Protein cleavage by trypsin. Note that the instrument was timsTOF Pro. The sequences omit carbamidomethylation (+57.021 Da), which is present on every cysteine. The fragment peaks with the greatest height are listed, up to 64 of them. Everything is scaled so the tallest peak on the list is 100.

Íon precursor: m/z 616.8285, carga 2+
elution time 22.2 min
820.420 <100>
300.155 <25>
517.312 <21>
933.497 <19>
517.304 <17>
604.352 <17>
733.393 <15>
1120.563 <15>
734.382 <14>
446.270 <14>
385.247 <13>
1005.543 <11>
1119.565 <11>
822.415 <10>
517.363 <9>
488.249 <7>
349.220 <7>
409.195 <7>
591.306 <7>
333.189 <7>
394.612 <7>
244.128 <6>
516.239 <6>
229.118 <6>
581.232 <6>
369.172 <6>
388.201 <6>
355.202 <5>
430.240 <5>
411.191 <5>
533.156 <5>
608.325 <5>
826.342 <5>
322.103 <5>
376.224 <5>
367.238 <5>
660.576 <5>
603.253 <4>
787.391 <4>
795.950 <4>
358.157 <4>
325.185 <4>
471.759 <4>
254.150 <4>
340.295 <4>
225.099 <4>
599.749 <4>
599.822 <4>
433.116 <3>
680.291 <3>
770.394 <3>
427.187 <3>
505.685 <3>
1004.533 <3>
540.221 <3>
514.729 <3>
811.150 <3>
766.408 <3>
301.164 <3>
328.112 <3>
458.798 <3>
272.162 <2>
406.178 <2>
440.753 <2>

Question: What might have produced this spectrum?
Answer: IDAISESALASR
Estimated probability: 99%

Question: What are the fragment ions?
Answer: 229.118 -> b2, 272.162 -> a3, 300.155 -> b3, 333.189 -> y3, 446.270 -> y4, 517.312 -> y5, 604.352 -> y6, 608.325 -> p-NH3^2+, 733.393 -> y7, 787.391 -> b8, 820.420 -> y8, 933.497 -> y9, 1004.533 -> y10, 1119.565 -> y11

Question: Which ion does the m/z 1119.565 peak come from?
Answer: It is y11 at m/z 1119.565: the last 11 residues (DAISESALASR), charge 1+.

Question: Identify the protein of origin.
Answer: Protein disulfide-isomerase A4 (JEQ12_015860, A0A6P7E144), residues 120 to 131.